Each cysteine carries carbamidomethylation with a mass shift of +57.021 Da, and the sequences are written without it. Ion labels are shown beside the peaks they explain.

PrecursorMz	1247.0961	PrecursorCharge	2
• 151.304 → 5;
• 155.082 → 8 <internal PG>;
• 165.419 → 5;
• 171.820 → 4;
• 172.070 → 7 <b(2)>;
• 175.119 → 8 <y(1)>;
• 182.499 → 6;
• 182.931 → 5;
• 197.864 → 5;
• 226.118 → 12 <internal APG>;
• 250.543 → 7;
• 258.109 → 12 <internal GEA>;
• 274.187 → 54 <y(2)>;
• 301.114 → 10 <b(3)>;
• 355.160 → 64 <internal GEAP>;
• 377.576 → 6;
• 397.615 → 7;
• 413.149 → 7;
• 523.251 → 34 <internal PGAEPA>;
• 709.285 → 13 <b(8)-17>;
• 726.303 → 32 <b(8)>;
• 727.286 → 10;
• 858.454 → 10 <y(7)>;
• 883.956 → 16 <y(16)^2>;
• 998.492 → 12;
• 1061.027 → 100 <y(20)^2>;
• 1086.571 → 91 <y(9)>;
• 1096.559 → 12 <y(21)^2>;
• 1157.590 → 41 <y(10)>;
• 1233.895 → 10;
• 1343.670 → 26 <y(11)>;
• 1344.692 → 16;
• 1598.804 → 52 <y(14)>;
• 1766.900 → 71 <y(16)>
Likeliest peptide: NGEAPGAEPAPSAWAPMELQVDVR selected as M+1, strong
Calculated monoisotopic mass: 2491.1802 Da
Matched intensity: 86%
Bonds covered: 11 of 23
Source protein: Killer cell lectin-like receptor subfamily G member 2 (KLRG2, A4D1S0)
Order not fixed by the main ion series: N1-G2, P5-E8, P9-A10, P11-A13, P16-M17, E18-D22

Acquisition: The sample under study is from Homo sapiens. The protease here was trypsin. Note that fragmentation was by HCD.